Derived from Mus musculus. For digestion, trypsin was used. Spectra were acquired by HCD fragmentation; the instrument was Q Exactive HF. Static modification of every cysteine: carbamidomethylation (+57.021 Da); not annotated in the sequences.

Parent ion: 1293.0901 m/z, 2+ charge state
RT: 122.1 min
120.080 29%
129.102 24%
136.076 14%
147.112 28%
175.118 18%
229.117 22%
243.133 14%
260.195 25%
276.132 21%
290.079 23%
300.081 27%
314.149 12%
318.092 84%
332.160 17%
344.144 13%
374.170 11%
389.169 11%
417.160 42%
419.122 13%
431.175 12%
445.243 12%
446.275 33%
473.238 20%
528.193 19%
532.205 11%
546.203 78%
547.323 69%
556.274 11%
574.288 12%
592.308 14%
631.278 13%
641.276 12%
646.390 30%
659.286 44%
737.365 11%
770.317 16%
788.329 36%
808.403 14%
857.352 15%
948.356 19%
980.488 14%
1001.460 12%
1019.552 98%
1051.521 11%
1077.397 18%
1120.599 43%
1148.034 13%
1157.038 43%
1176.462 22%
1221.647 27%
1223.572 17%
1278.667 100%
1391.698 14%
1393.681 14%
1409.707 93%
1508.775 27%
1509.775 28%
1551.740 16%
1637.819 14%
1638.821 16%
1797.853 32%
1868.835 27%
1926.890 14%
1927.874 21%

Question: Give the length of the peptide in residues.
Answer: A total of 22 residues.

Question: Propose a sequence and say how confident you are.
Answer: DSDVELECEVMGTTPFEVTWLK
Chance of being right: 99%
Alternatives: n/a

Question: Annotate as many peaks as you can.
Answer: 1278.667 y11; 1019.552 y8; 1409.707 y12; 318.092 b3; 546.203 b5; 547.323 y4; 659.286 b6; 1120.599 y9; 417.160 b4; 788.329 b7; 446.275 y3; 1797.853 y15; 646.390 y5; 120.080 imm F; 1509.775 y13 iso1; 147.112 y1; 1508.775 y13; 1221.647 y10; 300.081 b3-H2O; 260.195 y2; 129.102 y1-H2O; 290.079 internal-EC; 1176.462 b10; 229.117 internal-VE; 473.238 internal-PFEV; 948.356 b8; 528.193 b5-H2O; 1077.397 b9; 770.317 b7-H2O; 1638.821 y14 iso1; 1391.698 y12-H2O; 1926.890 y16; 1637.819 y14; 243.133 internal-EL; 344.144 internal-DVE; 419.122 internal-ECE; 641.276 b6-H2O; 574.288 internal-PFEVT; 431.175 internal-SDVE; 532.205 internal-ELEC; 374.170 internal-PFE; 389.169 a4

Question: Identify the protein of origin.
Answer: Titin (Ttn, A2ASS6), residues 5857 to 5878.